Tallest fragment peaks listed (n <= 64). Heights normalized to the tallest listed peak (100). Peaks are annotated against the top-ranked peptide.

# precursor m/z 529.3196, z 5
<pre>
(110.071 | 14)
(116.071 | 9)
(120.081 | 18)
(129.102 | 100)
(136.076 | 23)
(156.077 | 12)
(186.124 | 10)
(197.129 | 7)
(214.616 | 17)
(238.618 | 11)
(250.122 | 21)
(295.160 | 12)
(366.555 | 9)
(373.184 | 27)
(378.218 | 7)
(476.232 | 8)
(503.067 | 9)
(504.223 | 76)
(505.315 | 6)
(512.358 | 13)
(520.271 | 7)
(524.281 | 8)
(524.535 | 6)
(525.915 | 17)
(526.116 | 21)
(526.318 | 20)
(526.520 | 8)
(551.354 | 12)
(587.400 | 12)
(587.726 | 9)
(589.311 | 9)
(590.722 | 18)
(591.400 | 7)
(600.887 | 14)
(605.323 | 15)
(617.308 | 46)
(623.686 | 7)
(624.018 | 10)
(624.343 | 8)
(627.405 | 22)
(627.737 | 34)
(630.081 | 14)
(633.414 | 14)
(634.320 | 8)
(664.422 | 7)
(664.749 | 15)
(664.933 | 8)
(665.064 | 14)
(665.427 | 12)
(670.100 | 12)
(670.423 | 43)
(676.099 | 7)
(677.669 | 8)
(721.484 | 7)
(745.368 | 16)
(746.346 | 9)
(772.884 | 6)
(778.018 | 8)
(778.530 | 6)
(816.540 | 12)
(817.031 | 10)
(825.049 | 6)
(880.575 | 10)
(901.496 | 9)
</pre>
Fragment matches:
y2 250.122
y3 378.218
y9 2+ 551.354
y10 2+ 600.887
y11 2+ 664.933
y12 2+ 721.484
y13 2+ 778.018
y15 3+ 590.722
y16 3+ 633.414
y17 3+ 676.099
b3 373.184
b4 504.223
b5 617.308
b6 745.368
a4 476.232
a5 589.311
parent-NH3 5+ 525.915
parent-NH3 5+ M+1 526.116
parent-NH3 5+ M+2 526.318
parent-NH3 5+ M+3 526.520
Likeliest peptide: SREMLQQSKILKVIRKNLVKKC (0.50) or SREMLQQSKILKVIRKNIVKKC (0.50)
The sequence fits with Ile and with Leu.
Observed mass: 2641.562 Da

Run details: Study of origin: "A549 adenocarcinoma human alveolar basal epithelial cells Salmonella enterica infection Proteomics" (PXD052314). The study's record names Escherichia coli and Homo sapiens. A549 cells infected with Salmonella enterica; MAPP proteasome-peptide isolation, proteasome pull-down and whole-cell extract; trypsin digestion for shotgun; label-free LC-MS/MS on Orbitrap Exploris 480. Sample details: strain: A549; material: cells. These peptides were analyzed without prior protease digestion. Instrument: Orbitrap Exploris 480, HCD.